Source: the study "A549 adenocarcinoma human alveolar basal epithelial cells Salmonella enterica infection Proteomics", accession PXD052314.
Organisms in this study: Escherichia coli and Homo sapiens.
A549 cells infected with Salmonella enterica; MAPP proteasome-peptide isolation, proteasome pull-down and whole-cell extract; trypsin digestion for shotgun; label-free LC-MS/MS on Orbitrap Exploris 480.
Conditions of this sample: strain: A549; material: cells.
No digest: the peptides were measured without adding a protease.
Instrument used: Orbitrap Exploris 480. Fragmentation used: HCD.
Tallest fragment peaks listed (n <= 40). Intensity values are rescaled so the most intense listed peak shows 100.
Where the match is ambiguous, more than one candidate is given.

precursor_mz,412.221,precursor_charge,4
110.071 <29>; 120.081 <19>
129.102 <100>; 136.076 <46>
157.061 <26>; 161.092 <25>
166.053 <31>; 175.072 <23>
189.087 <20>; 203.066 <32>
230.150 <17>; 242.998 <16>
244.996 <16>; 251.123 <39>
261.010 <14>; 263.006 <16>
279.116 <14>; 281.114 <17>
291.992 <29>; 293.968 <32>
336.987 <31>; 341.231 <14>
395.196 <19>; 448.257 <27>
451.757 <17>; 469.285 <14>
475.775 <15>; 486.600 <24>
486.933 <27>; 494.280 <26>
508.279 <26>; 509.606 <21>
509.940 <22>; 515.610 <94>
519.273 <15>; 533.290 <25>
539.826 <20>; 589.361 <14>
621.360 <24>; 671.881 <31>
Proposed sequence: TSDTYKKWKLTKM(+15.99)
Confidence in the match: 0.99
Molecular formula: C74H120N18O22S | Theoretical neutral mass: 1644.8545 Da | Matched intensity: 51% | Bond coverage: 9 of 12 | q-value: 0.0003 | Observed mass: 1644.855 Da | Residues the ladder does not order: K7-K9, T11-K12
Peak assignments:
imm. Y 136.076
a2 161.092
y1 166.053
internal SD-CO 175.072
b2 189.087
internal SD 203.066
y2-CH4SO 230.150
y3 395.196
y10(3+) 448.257
y7(2+) 475.775
y11(3+) 486.600
y11(3+) isotope 486.933
b12(3+) 494.280
y4 508.279
y12(3+) 515.610
y8(2+) 539.826
y9-CH4SO(2+) 589.361
y9(2+) 621.360
y10(2+) 671.881